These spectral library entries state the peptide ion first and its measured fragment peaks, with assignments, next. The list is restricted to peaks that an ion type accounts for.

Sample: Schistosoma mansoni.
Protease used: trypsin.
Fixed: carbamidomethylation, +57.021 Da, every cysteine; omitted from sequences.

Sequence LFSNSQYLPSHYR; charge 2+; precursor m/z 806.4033
	120.081:28% <F immonium>
	136.076:3% <Y immonium>
	174.087:3% <int(SN-CO)>
	175.119:14% <y1>
	202.082:16% <int(SN)>
	216.098:4% <int(SQ)>
	233.165:20% <a2>
	261.160:6% <b2>
	289.115:4% <int(SNS)>
	338.182:3% <y2>
	475.241:4% <y3>
	642.299:6% <y5-NH3>
	659.325:100% <y5>
	772.410:33% <y6>
	935.475:48% <y7>
	1046.508:4% <y8-NH3>
	1063.529:15% <y8>
	1150.562:28% <y9>
	1351.638:27% <y11>
Probability: 0.99